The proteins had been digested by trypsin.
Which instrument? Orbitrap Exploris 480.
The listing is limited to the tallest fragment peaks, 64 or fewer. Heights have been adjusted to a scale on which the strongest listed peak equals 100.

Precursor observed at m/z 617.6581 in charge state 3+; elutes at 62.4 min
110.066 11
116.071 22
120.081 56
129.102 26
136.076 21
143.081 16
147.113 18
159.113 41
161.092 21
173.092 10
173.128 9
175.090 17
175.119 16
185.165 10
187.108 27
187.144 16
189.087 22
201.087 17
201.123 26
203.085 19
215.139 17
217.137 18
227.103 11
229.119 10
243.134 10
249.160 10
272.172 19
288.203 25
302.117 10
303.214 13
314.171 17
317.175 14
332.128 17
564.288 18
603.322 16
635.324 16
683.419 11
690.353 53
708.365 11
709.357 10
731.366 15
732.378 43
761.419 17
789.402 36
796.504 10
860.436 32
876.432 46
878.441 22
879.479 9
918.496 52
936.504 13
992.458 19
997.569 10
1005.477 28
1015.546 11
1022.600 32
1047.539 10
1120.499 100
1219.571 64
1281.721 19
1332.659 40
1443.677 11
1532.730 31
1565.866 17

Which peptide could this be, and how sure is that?
KYNPDLFIAGPAFNAGR (near certain)

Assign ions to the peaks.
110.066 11 unassigned
116.071 22 unassigned
120.081 56 immonium F
129.102 26 unassigned
136.076 21 immonium Y
143.081 16 unassigned
147.113 18 unassigned
159.113 41 unassigned
161.092 21 unassigned
173.092 10 unassigned
173.128 9 unassigned
175.090 17 unassigned
175.119 16 y1
185.165 10 unassigned
187.108 27 unassigned
187.144 16 unassigned
189.087 22 unassigned
201.087 17 unassigned
201.123 26 unassigned
203.085 19 unassigned
215.139 17 unassigned
217.137 18 unassigned
227.103 11 unassigned
229.119 10 unassigned
243.134 10 unassigned
249.160 10 unassigned
272.172 19 unassigned
288.203 25 unassigned
302.117 10 unassigned
303.214 13 unassigned
314.171 17 unassigned
317.175 14 unassigned
332.128 17 unassigned
564.288 18 y5
603.322 16 unassigned
635.324 16 y6
683.419 11 unassigned
690.353 53 unassigned
708.365 11 unassigned
709.357 10 b13-NH3++
731.366 15 b6
732.378 43 y7
761.419 17 unassigned
789.402 36 y8
796.504 10 unassigned
860.436 32 y9
876.432 46 unassigned
878.441 22 b7
879.479 9 unassigned
918.496 52 unassigned
936.504 13 unassigned
992.458 19 unassigned
997.569 10 unassigned
1005.477 28 unassigned
1015.546 11 unassigned
1022.600 32 unassigned
1047.539 10 unassigned
1120.499 100 unassigned
1219.571 64 unassigned
1281.721 19 unassigned
1332.659 40 unassigned
1443.677 11 unassigned
1532.730 31 unassigned
1565.866 17 unassigned

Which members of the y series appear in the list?
y1, y5, y6, y7, y8 and y9.

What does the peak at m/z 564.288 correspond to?
The signal at m/z 564.288 is annotated y5: the last 5 residues (FNAGR), charge 1+.

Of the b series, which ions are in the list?
b6 and b7.